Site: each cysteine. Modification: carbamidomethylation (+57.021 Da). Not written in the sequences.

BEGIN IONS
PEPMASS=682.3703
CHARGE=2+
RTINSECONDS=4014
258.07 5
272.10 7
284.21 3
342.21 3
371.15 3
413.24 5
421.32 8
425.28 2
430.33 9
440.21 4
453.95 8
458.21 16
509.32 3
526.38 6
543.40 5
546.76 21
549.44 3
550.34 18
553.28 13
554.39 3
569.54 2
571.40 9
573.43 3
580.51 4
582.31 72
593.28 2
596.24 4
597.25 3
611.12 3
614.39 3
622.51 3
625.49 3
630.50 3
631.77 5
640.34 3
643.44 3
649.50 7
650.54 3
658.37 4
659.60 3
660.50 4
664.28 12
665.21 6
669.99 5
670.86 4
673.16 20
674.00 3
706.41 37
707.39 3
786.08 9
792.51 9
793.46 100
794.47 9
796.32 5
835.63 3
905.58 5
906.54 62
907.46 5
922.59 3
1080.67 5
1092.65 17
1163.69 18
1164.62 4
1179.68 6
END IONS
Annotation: 284.21 [y(2) +VR[+10.0083]]; 421.32 [y(3) +H]; 550.34 [y(4) +E]; 649.50 [y(5) +V]; 706.41 [y(6) +G]; 793.46 [y(7) +S]; 906.54 [y(8) +I]; 453.95 [y(8)++]; 1092.65 [y(9) +W]; 546.76 [y(9)++]; 1163.69 [y(10) +A]; 582.31 [y(10)++]; 458.21 [b(4)]; 571.40 [b(5) +I]; 658.37 [b(6) +S]; 1080.67 [b(10)]; 1179.68 [b(11) +V]; 440.21 [b(4)-H2O]; 553.28 [b(5)-H2O]; 640.34 [b(6)-H2O]; 430.33 [a(4)]; 543.40 [a(5)]; 650.54 [y(5) M+1]; 707.39 [y(6) M+1]; 794.47 [y(7) M+1]; 907.46 [y(8) M+1]; 1164.62 [y(10) M+1]
Top hit: TVAWISGVEHVR[+10.0083]
Conf.: very high
PTMs: a heavy SILAC label on R12
Calculated monoisotopic mass: 1362.7284 Da
Mass error: -1.7 ppm
Explained intensity: 73%
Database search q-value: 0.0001
Protein's organism: Staphylococcus aureus
Order not shown by the fragments: T1-V2

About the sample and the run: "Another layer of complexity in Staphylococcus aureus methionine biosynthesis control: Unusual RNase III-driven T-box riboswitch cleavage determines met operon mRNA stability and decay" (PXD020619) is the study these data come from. The sample material stems from Staphylococcus aureus subsp. aureus str. Newman. Enzyme used for proteolysis: trypsin. Fragmentation was done with CID. MS2 resolution: low (0.5 m/z tolerance).